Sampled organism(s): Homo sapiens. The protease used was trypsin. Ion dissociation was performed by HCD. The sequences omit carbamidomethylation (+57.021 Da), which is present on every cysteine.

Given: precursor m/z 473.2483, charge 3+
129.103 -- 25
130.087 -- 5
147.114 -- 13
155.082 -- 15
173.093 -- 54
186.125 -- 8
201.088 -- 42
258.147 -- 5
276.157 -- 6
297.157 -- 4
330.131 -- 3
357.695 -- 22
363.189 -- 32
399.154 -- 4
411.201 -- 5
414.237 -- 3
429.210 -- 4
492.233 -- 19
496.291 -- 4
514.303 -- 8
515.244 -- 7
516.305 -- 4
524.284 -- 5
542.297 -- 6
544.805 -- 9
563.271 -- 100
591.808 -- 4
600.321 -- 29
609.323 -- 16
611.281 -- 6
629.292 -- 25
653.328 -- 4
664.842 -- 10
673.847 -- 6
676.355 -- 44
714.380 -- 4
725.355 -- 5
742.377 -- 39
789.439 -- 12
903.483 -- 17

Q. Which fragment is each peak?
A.
y1: 147.114
y2: 276.157
y3: 363.189
y4: 492.233
y5: 563.271
y6: 676.355
y7: 789.439
y8: 903.483
y10²⁺: 544.805
y11²⁺: 609.323
y12²⁺: 673.847
b2: 201.088
b3: 330.131
b5: 515.244
b6: 629.292
b7: 742.377
y1-H2O: 129.103
y1-NH3: 130.087
y2-H2O: 258.147
y11-H2O²⁺: 600.321
y12-H2O²⁺: 664.842
b6-H2O: 611.281
b7-NH3: 725.355
a2: 173.093
a7: 714.380
internal GK: 186.125
internal EGKN: 429.210

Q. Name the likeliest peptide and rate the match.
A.
1) AEEGKNILAESQ(deam)K (firm)

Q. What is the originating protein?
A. Myosin light chain kinase 2, skeletal/cardiac muscle (MYLK2, Q9H1R3), residues 193 to 205.

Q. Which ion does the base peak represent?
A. The ion y5 accounts for m/z 563.271: the last 5 residues (AESQK), charge 1+.

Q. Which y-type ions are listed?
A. y1, y2, y3, y4, y5, y6, y7, y8, y10, y11 and y12.

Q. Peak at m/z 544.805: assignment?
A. The ion y10²⁺ accounts for m/z 544.805: the last 10 residues (GKNILAESQK), charge 2+.